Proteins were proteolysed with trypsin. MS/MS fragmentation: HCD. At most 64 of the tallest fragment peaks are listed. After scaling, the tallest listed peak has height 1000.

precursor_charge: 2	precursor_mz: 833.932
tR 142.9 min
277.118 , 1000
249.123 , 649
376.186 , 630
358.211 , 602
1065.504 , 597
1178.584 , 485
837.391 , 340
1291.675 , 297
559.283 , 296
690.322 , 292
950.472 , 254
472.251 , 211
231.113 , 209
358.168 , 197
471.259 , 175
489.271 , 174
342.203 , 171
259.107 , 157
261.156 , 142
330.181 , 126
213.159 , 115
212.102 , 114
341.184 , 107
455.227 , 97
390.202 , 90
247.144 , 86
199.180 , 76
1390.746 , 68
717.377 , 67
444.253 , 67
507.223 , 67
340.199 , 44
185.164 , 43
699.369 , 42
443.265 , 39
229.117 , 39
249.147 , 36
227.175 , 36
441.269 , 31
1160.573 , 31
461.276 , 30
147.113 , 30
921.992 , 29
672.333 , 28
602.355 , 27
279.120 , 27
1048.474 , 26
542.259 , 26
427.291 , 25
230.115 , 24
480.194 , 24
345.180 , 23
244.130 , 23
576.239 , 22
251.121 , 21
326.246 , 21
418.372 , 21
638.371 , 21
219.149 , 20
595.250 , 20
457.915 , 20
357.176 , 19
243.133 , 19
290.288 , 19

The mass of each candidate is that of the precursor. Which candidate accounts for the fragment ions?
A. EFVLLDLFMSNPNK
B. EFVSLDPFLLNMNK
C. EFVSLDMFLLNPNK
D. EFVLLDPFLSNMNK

Selected: A, EFVLLDLFMSNPNK. Counting the matched b and y ions gives 17 for A, 6 for B, 8 for C and 12 for D.

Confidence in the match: 0.99
Assigned peaks:
* 147.11 = y1+
* 261.16 = y2+
* 358.21 = y3+
* 472.25 = y4+
* 559.28 = y5+
* 690.32 = y6+
* 837.39 = y7+
* 950.47 = y8+
* 1065.50 = y9+
* 1178.58 = y10+
* 1291.68 = y11+
* 1390.75 = y12+
* 277.12 = b2+
* 376.19 = b3+
* 489.27 = b4+
* 602.36 = b5+
* 717.38 = b6+
* 244.13 = y2-NH3+
* 340.20 = y3-H2O+
* 341.18 = y3-NH3+
* 455.23 = y4-NH3+
* 542.26 = y5-NH3+
* 1048.47 = y9-NH3+
* 1160.57 = y10-H2O+
* 259.11 = b2-H2O+
* 471.26 = b4-H2O+
* 699.37 = b6-H2O+
* 249.12 = a2+
* 461.28 = a4+
* 185.16 = int. VL-CO
* 199.18 = int. LL-CO
* 212.10 = int. NP
* 213.16 = int. VL
* 219.15 = int. FV-CO
* 227.18 = int. LL
* 229.12 = int. LD
* 247.14 = int. FV
* 326.25 = int. VLL
* 342.20 = int. LLD
* 441.27 = int. VLLD
* 480.19 = int. FMSN
* 507.22 = int. DLFM